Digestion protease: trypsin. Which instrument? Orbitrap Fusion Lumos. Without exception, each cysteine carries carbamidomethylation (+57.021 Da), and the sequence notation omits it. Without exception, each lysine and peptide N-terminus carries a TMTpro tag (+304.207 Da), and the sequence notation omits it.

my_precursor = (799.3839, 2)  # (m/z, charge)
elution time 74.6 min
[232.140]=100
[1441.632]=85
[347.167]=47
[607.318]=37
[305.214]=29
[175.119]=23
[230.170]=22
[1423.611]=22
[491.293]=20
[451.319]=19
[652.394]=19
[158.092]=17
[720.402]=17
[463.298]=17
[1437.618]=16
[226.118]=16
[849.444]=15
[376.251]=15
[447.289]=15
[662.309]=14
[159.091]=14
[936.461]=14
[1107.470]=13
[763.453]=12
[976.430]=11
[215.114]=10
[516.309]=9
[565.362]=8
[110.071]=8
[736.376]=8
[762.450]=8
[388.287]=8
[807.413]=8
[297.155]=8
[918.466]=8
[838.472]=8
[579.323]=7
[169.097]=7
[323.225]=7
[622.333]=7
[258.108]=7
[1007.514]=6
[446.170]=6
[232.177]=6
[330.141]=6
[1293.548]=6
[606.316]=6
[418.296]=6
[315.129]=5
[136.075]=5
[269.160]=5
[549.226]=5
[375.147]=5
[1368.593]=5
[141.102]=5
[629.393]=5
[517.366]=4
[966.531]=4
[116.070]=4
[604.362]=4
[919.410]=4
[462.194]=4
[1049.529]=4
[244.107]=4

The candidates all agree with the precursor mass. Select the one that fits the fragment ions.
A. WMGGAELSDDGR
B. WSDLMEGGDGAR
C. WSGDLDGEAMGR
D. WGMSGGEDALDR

Answer: A

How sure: confident, 99%
Fragment ions: y1-17 (158.092), imm W (159.091), y1 (175.119), y2-17 (215.114), y2 (232.140), internal GAE (258.108), tag ion (305.214), internal GGAE (315.129), y3-17 (330.141), y3 (347.167), y4 (462.194), a1 (463.298), b1 (491.293), y5 (549.226), b2 (622.333), y6 (662.309), b4 (736.376), b5 (807.413), y9 (919.410), b6 (936.461), y10 (976.430), y11 (1107.470)
Likely co-fragmented peptide: AACLESAQEPAGAWSNK, charge 3, m/z 800.08; its peaks: b2 (447.289), y1 (451.319), y2 (565.362), b3 (607.318), y3 (652.394), b4 (720.402), y4 (838.472), b5 (849.444), y6 (966.531), b7 (1007.514)